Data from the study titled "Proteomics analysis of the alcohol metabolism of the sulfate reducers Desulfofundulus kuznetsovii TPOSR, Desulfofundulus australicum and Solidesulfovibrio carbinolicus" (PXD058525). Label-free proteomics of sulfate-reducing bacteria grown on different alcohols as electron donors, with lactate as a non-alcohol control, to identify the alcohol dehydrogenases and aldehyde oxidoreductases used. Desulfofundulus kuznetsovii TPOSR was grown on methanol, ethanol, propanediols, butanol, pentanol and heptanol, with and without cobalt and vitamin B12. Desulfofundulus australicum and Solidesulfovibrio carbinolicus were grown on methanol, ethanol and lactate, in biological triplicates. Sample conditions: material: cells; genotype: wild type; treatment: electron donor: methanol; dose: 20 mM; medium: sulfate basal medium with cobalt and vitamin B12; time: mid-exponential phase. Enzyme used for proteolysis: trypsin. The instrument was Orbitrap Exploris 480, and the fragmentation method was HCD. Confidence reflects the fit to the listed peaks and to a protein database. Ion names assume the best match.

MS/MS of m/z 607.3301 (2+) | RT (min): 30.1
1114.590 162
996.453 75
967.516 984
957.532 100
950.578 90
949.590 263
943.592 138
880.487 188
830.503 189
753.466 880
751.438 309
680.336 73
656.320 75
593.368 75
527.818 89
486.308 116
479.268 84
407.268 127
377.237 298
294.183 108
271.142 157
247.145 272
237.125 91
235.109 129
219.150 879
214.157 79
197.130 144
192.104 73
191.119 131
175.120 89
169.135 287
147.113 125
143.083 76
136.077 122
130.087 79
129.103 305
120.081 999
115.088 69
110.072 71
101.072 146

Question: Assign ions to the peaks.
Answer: {"120.081": "imm F", "129.103": "y1-H2O", "130.087": "y1-NH3", "147.113": "y1", "219.150": "a2", "235.109": "internal-FS", "247.145": "b2", "294.183": "y2", "407.268": "y3", "593.368": "y5", "751.438": "y7", "880.487": "y8", "967.516": "y9", "1114.590": "y10"}

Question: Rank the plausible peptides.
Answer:
  VFSEGTSVLFK, probability 0.99

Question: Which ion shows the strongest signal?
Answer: m/z: 120.081 | Ion: imm F | Description: the immonium ion of phenylalanine

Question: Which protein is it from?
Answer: CreA family protein (C3Y92_04785, A0A4P6I5Q7, Solidesulfovibrio carbinolicus), residues 102 to 112.

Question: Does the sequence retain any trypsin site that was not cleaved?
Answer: There are none.

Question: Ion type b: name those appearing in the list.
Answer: b2.